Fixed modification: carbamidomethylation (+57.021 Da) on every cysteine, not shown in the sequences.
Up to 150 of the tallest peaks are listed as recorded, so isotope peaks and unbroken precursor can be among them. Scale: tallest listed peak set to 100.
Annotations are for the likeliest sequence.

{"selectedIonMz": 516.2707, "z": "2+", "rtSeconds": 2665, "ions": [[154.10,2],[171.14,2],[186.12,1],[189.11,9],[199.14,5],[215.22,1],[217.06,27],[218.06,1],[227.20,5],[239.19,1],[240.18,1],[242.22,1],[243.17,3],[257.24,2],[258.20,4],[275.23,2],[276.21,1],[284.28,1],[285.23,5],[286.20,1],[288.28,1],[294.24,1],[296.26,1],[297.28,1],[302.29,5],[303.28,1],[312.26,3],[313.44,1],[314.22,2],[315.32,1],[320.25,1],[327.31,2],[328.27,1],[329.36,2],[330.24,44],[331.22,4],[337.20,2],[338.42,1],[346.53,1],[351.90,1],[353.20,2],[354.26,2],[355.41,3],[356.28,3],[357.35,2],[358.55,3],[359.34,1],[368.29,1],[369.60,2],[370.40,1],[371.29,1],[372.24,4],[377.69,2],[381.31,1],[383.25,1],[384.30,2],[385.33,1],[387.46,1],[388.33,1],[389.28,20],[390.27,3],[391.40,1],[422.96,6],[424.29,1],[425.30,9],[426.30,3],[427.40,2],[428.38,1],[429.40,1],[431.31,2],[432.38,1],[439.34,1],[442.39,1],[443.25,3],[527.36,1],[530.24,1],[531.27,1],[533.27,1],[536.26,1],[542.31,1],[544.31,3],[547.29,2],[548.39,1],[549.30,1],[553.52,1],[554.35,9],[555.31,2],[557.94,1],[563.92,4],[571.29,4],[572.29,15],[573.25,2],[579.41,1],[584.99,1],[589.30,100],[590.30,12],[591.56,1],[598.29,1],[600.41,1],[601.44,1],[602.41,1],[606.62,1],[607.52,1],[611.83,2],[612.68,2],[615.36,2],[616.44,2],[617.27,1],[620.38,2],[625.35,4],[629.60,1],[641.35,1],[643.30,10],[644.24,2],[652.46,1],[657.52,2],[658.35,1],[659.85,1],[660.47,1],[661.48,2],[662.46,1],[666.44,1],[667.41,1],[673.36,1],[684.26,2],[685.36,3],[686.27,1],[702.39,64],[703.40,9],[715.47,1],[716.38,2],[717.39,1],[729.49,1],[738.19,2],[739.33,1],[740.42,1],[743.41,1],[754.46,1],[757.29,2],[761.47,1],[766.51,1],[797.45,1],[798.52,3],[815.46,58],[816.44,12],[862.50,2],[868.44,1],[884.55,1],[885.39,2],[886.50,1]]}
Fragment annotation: 189.11 [a2]; 199.14 [b2-H2O]; 217.06 [b2]; 257.24 [y2-H2O]; 258.20 [y2-NH3]; 275.23 [y2]; 302.29 [a3]; 312.26 [b3-H2O]; 330.24 [b3]; 372.24 [y3-NH3]; 389.28 [y3]; 390.27 [y3 isotope]; 425.30 [b4-H2O]; 426.30 [b4-H2O isotope]; 544.31 [a5]; 554.35 [b5-H2O]; 555.31 [b5-H2O isotope]; 571.29 [y5-H2O]; 572.29 [b5]; 573.25 [b5 isotope]; 589.30 [y5]; 590.30 [y5 isotope]; 625.35 [b6-H2O]; 643.30 [b6]; 644.24 [b6 isotope]; 685.36 [y6-NH3]; 686.27 [y6-NH3 isotope]; 702.39 [y6]; 703.40 [y6 isotope]; 798.52 [y7-NH3]; 815.46 [y7]; 816.44 [y7 isotope]; 885.39 [b8]; 886.50 [b8 isotope]
Match: SELLEANQK (0.99)
Mods: none
Precursor error: -2.6 ppm
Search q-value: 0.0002

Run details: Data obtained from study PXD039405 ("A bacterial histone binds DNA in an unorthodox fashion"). Conditions of this sample: organism: Bdellovibrio bacteriovorus; material: cells; extract: sucrose gradient top fraction (soluble cytosolic proteins); method: LTQ Orbitrap Velos, CID, 120 min stepped gradient. The digesting enzyme was trypsin. Ions fragmented via CID. Fragments were measured at unit resolution, so match them within 0.5 m/z.